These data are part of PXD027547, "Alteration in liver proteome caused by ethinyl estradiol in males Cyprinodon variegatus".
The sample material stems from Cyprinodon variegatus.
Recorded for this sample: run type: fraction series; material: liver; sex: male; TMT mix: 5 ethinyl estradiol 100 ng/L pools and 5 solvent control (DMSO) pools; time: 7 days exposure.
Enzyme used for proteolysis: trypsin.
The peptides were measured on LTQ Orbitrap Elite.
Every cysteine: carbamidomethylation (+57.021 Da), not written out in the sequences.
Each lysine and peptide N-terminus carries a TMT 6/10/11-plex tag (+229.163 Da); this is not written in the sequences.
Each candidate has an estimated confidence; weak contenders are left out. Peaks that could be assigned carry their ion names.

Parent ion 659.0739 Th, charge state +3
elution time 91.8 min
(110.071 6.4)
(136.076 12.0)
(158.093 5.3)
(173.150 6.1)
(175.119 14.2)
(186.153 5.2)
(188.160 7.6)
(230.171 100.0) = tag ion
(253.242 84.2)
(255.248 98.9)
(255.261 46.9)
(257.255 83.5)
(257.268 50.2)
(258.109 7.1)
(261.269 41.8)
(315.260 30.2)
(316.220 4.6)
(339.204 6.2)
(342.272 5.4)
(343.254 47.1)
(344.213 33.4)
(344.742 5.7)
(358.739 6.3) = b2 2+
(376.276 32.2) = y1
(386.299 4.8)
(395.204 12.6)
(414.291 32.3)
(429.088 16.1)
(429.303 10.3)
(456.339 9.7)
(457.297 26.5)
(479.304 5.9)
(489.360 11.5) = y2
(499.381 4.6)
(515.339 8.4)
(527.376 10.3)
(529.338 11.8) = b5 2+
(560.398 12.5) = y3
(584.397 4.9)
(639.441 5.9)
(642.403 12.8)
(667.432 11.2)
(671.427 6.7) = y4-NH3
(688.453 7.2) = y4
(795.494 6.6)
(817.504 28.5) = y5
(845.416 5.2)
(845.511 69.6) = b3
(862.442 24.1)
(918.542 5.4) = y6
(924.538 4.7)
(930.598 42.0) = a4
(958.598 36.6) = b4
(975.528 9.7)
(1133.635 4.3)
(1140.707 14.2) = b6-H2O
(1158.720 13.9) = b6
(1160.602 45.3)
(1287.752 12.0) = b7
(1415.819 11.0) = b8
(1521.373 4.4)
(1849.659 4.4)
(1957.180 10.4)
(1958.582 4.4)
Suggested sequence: KEELVTEQAIK - 99%
Molecular formula: C80[13C]12H158N17[15N]3O26
Calculated monoisotopic mass: 1974.1970 Da
Error: +1.5 ppm
Intensity explained: 32%
Backbone bonds with an ion: 9 of 10
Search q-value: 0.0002
Taxon: Cyprinodon variegatus
Residues the ladder does not order: K1-E2